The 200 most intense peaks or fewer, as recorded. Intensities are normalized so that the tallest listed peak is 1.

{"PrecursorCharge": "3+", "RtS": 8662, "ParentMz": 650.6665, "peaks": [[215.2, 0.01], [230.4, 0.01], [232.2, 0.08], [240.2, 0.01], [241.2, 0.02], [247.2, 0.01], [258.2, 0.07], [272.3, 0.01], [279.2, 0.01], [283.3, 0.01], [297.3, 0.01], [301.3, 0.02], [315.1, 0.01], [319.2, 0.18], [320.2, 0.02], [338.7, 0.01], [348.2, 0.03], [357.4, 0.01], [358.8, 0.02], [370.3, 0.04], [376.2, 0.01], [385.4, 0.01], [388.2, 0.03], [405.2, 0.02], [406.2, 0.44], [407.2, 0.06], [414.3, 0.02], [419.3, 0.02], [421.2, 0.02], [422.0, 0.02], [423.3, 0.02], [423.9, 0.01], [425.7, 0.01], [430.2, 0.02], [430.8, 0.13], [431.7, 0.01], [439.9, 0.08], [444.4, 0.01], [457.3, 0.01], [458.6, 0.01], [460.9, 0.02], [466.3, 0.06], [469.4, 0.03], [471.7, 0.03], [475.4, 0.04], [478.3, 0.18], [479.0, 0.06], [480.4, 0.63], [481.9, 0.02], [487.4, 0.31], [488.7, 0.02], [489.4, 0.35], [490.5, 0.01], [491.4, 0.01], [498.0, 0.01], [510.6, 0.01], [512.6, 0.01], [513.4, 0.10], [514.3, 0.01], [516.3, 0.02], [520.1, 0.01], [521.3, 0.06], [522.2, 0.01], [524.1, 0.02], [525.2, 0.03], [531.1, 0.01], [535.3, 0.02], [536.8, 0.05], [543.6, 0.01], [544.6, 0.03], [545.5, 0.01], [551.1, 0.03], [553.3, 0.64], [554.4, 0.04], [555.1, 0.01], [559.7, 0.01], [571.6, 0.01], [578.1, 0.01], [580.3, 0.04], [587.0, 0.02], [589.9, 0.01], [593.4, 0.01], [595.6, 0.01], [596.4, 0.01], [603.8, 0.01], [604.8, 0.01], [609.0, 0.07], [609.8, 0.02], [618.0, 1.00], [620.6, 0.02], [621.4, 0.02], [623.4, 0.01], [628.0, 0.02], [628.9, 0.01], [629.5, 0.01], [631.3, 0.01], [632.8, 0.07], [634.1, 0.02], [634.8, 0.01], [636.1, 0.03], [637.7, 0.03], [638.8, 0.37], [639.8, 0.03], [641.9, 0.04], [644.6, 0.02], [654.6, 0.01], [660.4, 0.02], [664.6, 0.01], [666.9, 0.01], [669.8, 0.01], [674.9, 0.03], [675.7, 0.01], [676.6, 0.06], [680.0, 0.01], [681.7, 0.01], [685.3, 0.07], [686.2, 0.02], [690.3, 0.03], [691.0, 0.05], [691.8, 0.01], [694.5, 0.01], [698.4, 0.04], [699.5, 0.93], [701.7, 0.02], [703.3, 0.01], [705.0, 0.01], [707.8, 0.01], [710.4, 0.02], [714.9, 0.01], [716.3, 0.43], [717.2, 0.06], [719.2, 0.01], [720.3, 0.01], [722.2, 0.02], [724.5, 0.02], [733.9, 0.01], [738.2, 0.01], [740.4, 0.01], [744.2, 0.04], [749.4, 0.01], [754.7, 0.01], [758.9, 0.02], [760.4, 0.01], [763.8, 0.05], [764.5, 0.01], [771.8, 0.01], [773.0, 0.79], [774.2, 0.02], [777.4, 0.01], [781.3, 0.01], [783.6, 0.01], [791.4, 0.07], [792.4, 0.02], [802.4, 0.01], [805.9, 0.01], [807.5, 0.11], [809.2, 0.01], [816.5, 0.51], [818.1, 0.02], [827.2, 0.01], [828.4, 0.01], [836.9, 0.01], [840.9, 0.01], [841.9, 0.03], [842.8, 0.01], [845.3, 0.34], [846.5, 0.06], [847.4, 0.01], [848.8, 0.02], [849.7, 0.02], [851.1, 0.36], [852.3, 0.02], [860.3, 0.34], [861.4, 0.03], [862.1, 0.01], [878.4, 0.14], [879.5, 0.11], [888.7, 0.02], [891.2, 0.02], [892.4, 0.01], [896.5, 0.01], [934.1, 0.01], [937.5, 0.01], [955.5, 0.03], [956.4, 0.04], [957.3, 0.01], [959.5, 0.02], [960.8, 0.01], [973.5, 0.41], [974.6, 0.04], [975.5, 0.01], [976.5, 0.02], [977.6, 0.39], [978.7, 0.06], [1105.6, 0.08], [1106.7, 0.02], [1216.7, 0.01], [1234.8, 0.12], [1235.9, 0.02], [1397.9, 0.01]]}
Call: [+229.1629]-IGLYDSVQEYFSSGR (prob. 0.99)
Modifications: a TMT 6/10/11-plex tag on the N-terminus | Chemical formula: C85[13C]4H133N20[15N]O28 | Monoisotopic mass: 1948.9733 Da | Intensity explained: 74% | Cleavages seen: 10 of 14 | Source protein: Mitochondrial brown fat uncoupling protein 1 (Ucp1, P12242) | Observed mass: 1948.978 Da
Explained peaks:
232.2 y2
319.2 y3
388.2 y4-H2O
406.2 y4
407.2 y4 isotope
439.9 b6^2+
478.3 y8-H2O^2+
480.4 b7-H2O^2+
487.4 y8^2+
489.4 b7^2+
513.4 b3
514.3 b3 isotope
535.3 y5-H2O
536.8 y9^2+
553.3 y5
554.4 y5 isotope
580.3 y10^2+
618.0 b9^2+
698.4 y6-H2O
699.5 b10^2+
716.3 y6
717.2 y6 isotope
773.0 b11^2+
791.4 b5
792.4 b5 isotope
807.5 b12-H2O^2+
816.5 b12^2+
845.3 y7
846.5 y7 isotope
851.1 b13-H2O^2+
860.3 b13^2+
878.4 b6
955.5 y8-H2O
956.4 y8-NH3
957.3 y8-NH3 isotope
973.5 y8
974.6 y8 isotope
977.6 b7
978.7 b7 isotope
1105.6 b8
1106.7 b8 isotope
1234.8 b9
1235.9 b9 isotope

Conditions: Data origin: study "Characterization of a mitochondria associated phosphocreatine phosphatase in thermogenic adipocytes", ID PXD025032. Taxon: Mus musculus. The digest was prepared with trypsin. These are CID spectra acquired on Orbitrap Fusion Lumos. Fragment tolerance: 0.5 m/z.